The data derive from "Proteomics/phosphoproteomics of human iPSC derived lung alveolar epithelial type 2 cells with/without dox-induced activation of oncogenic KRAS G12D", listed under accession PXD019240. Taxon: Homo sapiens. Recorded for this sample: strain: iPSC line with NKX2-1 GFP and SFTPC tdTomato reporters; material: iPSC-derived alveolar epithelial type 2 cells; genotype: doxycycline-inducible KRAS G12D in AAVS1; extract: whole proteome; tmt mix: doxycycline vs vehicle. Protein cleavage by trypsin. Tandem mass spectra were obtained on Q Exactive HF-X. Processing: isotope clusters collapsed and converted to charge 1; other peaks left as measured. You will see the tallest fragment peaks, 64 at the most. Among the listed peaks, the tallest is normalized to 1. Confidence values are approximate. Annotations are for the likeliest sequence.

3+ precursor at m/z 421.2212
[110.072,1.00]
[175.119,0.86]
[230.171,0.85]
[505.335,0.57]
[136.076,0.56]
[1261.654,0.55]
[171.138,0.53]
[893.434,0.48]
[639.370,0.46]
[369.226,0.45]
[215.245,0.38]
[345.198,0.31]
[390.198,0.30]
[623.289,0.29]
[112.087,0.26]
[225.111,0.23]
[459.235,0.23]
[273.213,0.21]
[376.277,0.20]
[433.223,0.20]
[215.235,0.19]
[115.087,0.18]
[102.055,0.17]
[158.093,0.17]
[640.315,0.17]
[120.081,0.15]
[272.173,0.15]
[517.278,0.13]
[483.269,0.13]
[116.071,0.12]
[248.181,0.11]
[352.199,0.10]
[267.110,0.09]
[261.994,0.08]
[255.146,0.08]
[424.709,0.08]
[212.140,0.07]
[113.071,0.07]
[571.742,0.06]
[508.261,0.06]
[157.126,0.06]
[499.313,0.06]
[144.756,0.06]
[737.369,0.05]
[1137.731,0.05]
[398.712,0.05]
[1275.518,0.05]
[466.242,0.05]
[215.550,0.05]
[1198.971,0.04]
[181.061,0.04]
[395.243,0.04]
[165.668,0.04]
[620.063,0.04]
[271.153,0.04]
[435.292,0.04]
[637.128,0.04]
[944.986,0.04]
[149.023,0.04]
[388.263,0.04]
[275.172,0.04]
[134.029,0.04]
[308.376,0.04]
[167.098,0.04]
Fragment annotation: 175.12 y(1) +R; 272.17 y(2) +P; 369.23 y(3) +P; 483.27 y(4) +N; 639.37 y(5) +R; 459.24 y(7) 2+ +YD; 345.20 b(1) +(+229.16)-D; 508.26 b(2) +Y; 623.29 b(3) +D; 390.20 b(4) 2+ +R; 893.43 b(5) +N; 158.09 y(1)-NH3; 255.15 y(2)-NH3; 352.20 y(3)-NH3; 466.24 y(4)-NH3; 737.37 y(6)-NH3; 1261.65 p; 112.09 immonium R-NH3; 136.08 immonium Y; 230.17 tag ion
Best candidate: (+229.16)-DYDRNPPR
Posterior probability: 99%
Next best: none in contention
Modifications: a TMT 6/10/11-plex tag on the N-terminus | Calculated mass: 1260.6414 Da | Share of listed intensity explained: 52% | Bond coverage: 7 of 7 | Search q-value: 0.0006